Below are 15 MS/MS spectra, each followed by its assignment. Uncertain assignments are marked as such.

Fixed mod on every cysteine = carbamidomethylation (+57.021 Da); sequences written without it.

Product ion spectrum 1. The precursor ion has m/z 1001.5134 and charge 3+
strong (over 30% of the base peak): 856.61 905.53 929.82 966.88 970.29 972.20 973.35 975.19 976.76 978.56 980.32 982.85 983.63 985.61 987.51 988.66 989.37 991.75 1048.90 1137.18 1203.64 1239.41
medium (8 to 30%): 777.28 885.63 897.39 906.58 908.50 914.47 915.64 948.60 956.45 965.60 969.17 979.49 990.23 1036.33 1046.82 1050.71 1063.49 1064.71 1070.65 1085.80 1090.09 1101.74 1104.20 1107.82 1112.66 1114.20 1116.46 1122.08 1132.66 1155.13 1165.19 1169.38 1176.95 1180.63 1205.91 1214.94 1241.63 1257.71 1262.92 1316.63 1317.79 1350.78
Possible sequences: no reliable match

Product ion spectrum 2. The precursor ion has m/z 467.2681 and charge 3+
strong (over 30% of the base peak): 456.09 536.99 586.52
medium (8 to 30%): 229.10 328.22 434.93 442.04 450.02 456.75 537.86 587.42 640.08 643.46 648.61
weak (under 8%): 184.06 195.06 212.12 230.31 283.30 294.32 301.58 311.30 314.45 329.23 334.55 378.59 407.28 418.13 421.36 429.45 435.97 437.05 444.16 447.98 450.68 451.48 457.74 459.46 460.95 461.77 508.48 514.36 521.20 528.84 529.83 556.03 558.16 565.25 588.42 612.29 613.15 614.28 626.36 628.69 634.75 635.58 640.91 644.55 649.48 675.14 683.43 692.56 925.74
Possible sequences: unknown

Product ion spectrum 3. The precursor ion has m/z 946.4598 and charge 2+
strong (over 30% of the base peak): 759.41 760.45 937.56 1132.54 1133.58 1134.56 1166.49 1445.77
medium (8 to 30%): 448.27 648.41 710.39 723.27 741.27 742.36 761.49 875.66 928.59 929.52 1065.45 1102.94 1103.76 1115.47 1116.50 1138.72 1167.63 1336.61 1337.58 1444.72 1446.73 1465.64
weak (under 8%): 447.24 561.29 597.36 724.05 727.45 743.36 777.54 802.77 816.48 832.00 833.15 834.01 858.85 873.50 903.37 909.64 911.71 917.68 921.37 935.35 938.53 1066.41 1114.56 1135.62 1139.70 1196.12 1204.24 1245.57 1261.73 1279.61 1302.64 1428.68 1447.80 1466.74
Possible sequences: none found

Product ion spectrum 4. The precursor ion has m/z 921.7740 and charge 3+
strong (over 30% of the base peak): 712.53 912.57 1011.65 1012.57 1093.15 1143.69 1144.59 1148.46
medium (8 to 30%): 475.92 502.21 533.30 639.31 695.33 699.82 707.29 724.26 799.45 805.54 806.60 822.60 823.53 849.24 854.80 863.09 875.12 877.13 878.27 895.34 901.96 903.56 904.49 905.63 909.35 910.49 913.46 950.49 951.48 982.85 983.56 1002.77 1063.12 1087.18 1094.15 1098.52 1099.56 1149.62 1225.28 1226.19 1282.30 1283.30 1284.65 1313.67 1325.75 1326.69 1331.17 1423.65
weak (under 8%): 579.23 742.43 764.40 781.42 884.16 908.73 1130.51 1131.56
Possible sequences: unknown

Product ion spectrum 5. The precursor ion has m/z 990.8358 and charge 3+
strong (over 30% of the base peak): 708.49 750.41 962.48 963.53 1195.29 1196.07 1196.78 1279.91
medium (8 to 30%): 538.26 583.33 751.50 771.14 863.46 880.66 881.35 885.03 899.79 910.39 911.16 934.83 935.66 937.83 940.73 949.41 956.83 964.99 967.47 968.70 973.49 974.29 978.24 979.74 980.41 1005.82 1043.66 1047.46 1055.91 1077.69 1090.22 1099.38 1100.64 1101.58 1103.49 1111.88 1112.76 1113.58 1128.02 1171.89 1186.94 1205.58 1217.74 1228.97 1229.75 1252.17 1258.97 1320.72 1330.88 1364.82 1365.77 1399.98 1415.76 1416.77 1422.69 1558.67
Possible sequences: no reliable match

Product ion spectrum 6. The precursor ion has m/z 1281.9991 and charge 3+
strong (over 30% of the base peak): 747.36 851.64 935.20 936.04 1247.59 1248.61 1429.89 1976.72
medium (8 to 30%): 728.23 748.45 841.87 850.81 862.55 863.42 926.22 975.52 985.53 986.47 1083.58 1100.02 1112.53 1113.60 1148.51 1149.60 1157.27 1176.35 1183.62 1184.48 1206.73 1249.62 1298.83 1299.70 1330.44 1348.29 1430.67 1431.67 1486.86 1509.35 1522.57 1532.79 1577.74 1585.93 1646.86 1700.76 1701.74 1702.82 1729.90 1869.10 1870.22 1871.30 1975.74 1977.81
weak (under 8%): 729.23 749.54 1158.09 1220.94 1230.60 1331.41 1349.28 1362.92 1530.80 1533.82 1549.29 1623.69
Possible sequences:
- KGSITSVQAIYVPADDLTDPAPATTFAHLDATTVLSR via the M+1 peak | probable, 90%
Share of listed intensity explained: 58%
Fragment ions:
935.20 y18++
1247.59 b12
1248.61 b12 13C
1429.89 y27++
747.36 y7
1869.10 y18
1298.83 y25++
850.81 y16++
1870.22 y18 13C
1700.76 y16
1701.74 y16 13C
1157.27 y22++
1348.29 y26++
1112.53 y10
1148.51 b11
862.55 y8
1585.93 y30++
1100.02 y21++
985.53 b10
1113.60 y10 13C
863.42 y8 13C
1149.60 b11 13C
1532.79 y14
975.52 y9
986.47 b10 13C
1330.44 y12 or b26++
748.45 y7 13C
1206.73 b24++
1183.62 y11
1230.60 b12-NH3
1533.82 y14 13C
1530.80 b15

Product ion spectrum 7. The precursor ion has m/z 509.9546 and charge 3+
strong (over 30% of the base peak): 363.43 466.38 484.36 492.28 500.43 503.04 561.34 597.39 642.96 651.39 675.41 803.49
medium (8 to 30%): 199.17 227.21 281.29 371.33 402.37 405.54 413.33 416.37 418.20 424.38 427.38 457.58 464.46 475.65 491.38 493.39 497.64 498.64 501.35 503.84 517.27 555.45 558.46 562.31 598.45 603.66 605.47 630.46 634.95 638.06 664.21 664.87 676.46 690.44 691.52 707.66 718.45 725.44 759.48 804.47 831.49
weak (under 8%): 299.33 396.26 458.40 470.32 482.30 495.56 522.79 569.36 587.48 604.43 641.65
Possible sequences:
- LLEEIQQLREEK | unlikely, 35%
- anything else | likely, 65%
Fragment ions:
651.39 y10++
561.34 y4
484.36 b8++
227.21 b2
691.52 b11++
199.17 a2
281.29 y4++
522.79 y8++

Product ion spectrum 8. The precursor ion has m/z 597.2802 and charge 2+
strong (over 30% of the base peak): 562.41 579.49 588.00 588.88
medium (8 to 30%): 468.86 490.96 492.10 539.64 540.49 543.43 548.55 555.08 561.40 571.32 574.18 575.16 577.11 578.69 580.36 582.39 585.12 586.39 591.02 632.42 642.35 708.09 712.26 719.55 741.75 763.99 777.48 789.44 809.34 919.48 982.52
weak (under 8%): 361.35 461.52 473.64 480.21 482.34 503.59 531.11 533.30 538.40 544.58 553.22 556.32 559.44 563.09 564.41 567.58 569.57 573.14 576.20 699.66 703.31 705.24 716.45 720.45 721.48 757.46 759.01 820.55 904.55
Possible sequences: no peptide assigned

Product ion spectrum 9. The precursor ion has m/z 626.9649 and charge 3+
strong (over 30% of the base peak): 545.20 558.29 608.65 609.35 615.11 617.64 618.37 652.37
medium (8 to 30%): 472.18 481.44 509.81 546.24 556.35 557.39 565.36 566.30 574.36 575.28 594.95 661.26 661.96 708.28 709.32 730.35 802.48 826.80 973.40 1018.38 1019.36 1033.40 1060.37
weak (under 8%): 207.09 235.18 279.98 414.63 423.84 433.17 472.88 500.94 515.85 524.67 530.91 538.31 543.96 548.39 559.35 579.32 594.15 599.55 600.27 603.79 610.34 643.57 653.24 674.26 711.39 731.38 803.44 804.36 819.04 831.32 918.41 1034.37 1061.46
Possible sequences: unknown

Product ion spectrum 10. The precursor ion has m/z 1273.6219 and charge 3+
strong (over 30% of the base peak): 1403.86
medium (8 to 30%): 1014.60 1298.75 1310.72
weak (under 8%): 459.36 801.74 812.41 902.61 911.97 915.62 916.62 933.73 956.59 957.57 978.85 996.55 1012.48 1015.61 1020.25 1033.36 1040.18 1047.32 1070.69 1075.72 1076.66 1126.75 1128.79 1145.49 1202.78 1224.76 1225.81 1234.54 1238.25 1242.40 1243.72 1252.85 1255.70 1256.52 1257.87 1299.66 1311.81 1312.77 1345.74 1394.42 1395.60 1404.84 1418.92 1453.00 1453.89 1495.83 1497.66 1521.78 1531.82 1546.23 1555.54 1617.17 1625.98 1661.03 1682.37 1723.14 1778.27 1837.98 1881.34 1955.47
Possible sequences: no reliable match

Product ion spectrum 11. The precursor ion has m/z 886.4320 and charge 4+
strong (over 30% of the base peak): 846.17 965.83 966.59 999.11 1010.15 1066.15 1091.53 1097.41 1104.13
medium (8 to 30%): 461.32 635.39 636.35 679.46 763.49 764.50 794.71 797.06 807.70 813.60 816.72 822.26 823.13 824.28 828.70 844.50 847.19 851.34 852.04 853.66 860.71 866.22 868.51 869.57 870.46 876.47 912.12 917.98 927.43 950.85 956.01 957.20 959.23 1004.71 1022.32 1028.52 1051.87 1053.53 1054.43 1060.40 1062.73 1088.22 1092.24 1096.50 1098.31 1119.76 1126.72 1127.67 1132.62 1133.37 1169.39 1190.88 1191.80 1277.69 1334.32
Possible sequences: not identified

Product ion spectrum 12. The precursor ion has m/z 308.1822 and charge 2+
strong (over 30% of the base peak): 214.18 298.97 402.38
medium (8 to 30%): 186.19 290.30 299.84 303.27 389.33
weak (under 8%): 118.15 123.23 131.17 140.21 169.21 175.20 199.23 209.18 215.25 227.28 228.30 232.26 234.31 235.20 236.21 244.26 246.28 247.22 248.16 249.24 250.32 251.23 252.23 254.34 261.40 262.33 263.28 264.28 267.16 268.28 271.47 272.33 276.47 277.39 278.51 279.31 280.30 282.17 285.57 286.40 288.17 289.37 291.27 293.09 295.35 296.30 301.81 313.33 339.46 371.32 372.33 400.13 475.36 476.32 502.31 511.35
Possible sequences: unidentified

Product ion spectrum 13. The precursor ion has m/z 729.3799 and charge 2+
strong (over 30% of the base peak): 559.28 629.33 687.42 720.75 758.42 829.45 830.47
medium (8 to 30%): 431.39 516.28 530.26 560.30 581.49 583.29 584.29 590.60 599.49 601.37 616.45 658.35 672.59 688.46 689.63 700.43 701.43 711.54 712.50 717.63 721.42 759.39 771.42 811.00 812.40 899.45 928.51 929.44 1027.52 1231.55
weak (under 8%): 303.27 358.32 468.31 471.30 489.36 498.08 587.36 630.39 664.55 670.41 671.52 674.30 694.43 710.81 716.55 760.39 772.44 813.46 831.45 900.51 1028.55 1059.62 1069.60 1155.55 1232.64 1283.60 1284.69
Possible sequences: unassigned

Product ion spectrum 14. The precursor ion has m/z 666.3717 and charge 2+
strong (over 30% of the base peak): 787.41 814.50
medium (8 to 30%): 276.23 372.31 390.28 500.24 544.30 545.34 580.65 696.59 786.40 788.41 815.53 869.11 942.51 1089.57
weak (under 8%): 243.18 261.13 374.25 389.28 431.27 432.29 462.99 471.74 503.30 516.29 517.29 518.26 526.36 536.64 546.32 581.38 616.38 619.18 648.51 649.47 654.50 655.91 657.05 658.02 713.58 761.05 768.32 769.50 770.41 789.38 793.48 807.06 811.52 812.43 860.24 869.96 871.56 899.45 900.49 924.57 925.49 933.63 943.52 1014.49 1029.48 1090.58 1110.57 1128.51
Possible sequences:
- SNGMRGALRITR | possible, 60%
- anything else | possible, 40%
Fragment ions:
787.41 b8
786.40 y7
545.34 y4
276.23 y2
942.51 y8
788.41 b8 13C
390.28 b4
372.31 y3-NH3 or b4-H2O
518.26 a5
924.57 y8-H2O
389.28 y3

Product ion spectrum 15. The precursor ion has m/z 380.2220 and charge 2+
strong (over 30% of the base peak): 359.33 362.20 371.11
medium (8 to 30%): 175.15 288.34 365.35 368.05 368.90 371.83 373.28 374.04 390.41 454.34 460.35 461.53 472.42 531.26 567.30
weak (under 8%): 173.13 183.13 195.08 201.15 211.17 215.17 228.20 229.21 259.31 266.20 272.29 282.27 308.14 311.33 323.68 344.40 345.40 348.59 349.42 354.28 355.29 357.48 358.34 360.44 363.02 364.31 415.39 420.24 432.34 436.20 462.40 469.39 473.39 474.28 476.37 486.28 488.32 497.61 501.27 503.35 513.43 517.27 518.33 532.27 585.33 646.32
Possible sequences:
- EVATAIR | likely, 80%
- anything else | unlikely, 20%
Fragment ions:
371.11 precursor-H2O++
359.33 y3
531.26 y5
567.30 b6-H2O
175.15 y1
472.42 b5
288.34 y2
454.34 b5-H2O
373.28 a4
460.35 y4
282.27 b3-H2O
360.44 y3 13C
229.21 b2
532.27 y5 13C
473.39 b5 13C
272.29 a3
201.15 a2
211.17 b2-H2O

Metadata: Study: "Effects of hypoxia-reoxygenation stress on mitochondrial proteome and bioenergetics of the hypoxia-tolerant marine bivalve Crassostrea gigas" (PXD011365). Derived from Magallana gigas. The proteins underwent trypsin digestion. MS2 resolution: low (0.5 m/z tolerance).